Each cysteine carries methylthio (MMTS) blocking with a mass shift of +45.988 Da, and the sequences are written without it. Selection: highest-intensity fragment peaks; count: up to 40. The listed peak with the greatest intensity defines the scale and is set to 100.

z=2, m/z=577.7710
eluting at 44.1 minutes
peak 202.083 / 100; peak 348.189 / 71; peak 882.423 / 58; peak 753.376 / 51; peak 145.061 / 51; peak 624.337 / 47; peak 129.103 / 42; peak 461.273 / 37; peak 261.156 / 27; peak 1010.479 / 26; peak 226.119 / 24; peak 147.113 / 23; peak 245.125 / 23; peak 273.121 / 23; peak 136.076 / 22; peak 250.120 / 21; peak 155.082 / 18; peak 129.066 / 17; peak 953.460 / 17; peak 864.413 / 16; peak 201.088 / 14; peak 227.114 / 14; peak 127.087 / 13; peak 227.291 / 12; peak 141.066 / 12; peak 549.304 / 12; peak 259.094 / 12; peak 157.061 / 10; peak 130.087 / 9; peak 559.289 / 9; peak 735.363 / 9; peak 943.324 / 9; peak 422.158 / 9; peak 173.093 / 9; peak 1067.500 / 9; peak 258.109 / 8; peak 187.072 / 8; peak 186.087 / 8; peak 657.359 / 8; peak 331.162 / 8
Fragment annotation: 147.113 y1; 261.156 y2; 348.189 y3; 461.273 y4; 624.337 y5; 753.376 y6; 882.423 y7; 953.460 y8; 1010.479 y9; 1067.500 y10; 145.061 b2; 202.083 b3; 273.121 b4; 129.103 y1-H2O; 130.087 y1-NH3; 331.162 y3-NH3; 735.363 y6-H2O; 864.413 y7-H2O; 245.125 a4; 129.066 internal GA; 173.093 internal AE-CO; 186.087 internal GGA; 201.088 internal AE; 258.109 internal GAE; 259.094 internal EE; 422.158 internal EEY; 136.076 imm Y
Rank 1: SGGAEEYLSNK [secure, 99%]
Modified residues: none
Chemical formula: C48H75N13O20
Monoisotopic mass: 1153.5251 Da
Precursor mass error: +2.0 ppm
Explained intensity: 81%
Precursor neutral mass: 1153.527 Da
Residues the ladder does not order: none

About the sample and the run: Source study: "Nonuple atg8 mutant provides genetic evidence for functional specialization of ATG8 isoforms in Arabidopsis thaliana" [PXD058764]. The sample was taken from Arabidopsis thaliana. Sample conditions: strain: Col-0; material: seedlings, 7-day-old; extract: streptavidin pull-down of biotinylated proteins, on-bead trypsin digest. Digested with trypsin. Instrument = Orbitrap Exploris 480; fragmentation = HCD.